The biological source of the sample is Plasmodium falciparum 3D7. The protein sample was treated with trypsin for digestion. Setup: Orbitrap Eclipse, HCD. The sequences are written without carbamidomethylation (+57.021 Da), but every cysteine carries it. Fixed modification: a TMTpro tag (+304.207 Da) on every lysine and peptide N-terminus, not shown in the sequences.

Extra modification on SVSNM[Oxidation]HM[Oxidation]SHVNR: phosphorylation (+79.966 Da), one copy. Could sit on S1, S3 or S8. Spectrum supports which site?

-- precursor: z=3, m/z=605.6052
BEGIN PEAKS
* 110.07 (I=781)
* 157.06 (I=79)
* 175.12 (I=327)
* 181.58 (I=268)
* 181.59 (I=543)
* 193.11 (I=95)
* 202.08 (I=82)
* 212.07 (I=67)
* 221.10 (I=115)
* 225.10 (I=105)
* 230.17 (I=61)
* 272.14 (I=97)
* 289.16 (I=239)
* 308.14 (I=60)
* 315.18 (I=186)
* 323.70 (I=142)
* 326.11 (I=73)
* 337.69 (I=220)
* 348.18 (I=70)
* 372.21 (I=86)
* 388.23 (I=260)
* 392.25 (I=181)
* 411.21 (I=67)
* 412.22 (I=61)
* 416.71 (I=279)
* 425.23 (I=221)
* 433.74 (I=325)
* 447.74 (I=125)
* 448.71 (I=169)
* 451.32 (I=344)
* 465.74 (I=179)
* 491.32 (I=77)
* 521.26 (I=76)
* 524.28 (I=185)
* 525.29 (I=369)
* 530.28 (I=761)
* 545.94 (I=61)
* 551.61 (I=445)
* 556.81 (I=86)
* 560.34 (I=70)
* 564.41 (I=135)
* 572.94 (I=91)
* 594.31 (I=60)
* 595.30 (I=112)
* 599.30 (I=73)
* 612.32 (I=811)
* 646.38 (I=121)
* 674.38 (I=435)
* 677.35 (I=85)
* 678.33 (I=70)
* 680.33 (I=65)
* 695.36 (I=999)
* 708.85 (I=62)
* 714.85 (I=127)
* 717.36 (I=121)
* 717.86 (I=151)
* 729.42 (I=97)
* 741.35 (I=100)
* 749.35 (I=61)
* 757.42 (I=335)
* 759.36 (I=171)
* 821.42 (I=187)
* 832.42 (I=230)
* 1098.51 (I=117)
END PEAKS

The site is S3: SVS[Phospho]NM[Oxidation]HM[Oxidation]SHVNR. Supporting ion data: b1 at 392.25 and b2 at 491.32. Fit: S3, not S1. S3 accounts for y7 2+ at 448.71, y5 at 612.32 and y6 at 759.36, which S8 cannot do.

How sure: confident
Fragment annotation:
* 175.12 = y1
* 289.16 = y2
* 388.23 = y3
* 525.29 = y4
* 612.32 = y5
* 759.36 = y6
* 448.71 = y7 2+
* 392.25 = b1
* 491.32 = b2
* 272.14 = y2-NH3
* 594.31 = y5-H2O
* 595.30 = y5-NH3
* 695.36 = y6-CH4SO
* 741.35 = y6-H2O
* 832.42 = y7-CH4SO
* 416.71 = y7-CH4SO 2+
* 560.34 = b3-H3PO4
* 674.38 = b4-H3PO4
* 821.42 = b5-H3PO4
* 572.94 = parent-H3PO4 3+
* 110.07 = H immonium